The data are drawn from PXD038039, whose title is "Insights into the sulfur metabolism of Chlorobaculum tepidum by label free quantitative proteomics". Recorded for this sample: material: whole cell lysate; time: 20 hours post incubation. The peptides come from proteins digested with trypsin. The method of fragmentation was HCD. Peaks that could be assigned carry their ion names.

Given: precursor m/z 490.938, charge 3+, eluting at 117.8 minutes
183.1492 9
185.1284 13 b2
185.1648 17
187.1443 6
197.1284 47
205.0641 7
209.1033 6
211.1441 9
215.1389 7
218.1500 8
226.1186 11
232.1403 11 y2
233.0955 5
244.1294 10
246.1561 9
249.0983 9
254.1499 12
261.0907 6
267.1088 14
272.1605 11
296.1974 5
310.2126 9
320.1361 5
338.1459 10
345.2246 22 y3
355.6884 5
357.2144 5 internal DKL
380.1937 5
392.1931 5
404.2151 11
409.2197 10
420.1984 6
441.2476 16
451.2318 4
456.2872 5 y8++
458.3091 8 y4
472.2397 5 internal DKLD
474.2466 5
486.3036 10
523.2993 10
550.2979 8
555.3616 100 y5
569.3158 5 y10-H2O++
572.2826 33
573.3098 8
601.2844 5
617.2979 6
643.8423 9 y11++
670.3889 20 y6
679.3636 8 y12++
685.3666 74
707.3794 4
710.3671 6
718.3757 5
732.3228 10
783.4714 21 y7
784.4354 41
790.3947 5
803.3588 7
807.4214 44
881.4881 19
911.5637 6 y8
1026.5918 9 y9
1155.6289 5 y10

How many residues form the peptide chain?
A total of 13 residues.

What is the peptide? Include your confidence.
LAMEDKLDPIIGR
Probability correct: 0.99
Alternatives: none
Further peaks fit a co-eluting peptide: VIEHAVWGM(ox)LPHNNLGR (4+), giving 550.2979 = b5, 573.3098 = y5, 710.3671 = y6, 807.4214 = y7